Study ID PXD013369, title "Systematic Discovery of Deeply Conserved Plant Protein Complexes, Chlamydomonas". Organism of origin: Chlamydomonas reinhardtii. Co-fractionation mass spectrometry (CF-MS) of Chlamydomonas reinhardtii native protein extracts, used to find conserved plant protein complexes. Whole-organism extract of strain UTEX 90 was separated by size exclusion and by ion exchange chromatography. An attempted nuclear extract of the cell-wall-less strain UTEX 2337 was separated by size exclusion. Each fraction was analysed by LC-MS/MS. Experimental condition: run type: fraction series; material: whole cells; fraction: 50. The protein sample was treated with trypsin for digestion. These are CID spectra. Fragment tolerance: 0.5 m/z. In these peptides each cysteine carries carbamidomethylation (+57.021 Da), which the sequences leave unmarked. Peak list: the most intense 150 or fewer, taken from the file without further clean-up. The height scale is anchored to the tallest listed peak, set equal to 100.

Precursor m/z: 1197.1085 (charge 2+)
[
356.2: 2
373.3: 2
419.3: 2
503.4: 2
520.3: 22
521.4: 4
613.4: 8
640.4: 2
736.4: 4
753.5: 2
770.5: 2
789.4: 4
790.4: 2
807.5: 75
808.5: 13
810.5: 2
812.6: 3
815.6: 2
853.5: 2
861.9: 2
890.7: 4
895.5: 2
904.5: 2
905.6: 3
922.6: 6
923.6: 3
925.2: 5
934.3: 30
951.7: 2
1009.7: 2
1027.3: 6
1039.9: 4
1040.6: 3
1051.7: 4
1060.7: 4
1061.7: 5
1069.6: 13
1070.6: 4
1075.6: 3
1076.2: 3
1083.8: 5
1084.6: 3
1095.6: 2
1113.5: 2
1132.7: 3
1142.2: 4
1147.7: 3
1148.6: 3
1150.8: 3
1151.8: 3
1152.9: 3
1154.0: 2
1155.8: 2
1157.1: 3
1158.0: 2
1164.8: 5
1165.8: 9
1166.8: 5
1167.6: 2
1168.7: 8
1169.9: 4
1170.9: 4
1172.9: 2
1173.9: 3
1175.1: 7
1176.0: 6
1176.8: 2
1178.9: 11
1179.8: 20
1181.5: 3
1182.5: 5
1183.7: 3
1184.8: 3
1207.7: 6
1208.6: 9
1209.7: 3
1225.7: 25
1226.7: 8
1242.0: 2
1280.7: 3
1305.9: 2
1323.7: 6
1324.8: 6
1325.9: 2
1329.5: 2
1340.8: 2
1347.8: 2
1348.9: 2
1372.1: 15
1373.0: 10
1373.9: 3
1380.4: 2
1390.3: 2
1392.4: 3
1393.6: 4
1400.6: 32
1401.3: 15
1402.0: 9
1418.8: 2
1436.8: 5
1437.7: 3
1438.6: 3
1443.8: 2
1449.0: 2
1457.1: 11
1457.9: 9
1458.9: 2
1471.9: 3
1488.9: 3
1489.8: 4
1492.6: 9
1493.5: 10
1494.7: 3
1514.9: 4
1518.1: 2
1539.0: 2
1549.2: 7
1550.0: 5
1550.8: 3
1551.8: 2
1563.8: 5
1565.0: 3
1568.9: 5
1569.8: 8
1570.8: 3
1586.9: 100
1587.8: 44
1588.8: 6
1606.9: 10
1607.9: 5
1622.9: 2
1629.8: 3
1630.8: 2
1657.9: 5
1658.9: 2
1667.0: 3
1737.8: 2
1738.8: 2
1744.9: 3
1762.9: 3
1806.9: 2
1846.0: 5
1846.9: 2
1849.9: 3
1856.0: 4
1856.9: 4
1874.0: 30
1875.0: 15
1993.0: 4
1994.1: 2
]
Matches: {"LLNGESGVGLIDRFDASEFPTR": "secure, 99%"}
Elemental formula: C105H165N29O35 | Calculated monoisotopic mass: 2392.2023 Da | Precursor error: +0.1 ppm | Bonds covered: 11 of 21 | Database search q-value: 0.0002 | From protein: 3-oxoacyl-[acyl-carrier-protein] synthase (CHLRE_11g467723v5, A0A2K3D7U3) | Location: 61-82
Interpreted peaks: 373.3 is y3, 520.3 is y4, 736.4 is y6, 807.5 is y7, 1069.6 is y9, 1225.7 is y10, 1340.8 is y11, 934.3 is y17++, 770.5 is b8, 1168.7 is b12, 1324.8 is b13, 1471.9 is b14, 1586.9 is b15, 1657.9 is b16, 1744.9 is b17, 1874.0 is b18, 356.2 is y3-NH3, 503.4 is y4-NH3, 789.4 is y7-H2O, 904.5 is y8-H2O, 1207.7 is y10-H2O, 1208.6 is y10-NH3, 1323.7 is y11-NH3, 1436.8 is y12-NH3, 1606.9 is y14-NH3, 1762.9 is y16-NH3, 1849.9 is y17-NH3, 753.5 is b8-NH3, 810.5 is b9-NH3, 1568.9 is b15-H2O, 1569.8 is b15-NH3, 1856.0 is b18-H2O, 1846.0 is a18, 1993.0 is a19, 521.4 is y4 isotope, 808.5 is y7 isotope, 1070.6 is y9 isotope, 1209.7 is y10-NH3 isotope, 1226.7 is y10 isotope, 1325.9 is b13 isotope, 1437.7 is y12-NH3 isotope, 1570.8 is b15-NH3 isotope, 1587.8 is b15 isotope, 1607.9 is y14-NH3 isotope, 1658.9 is b16 isotope, 1875.0 is b18 isotope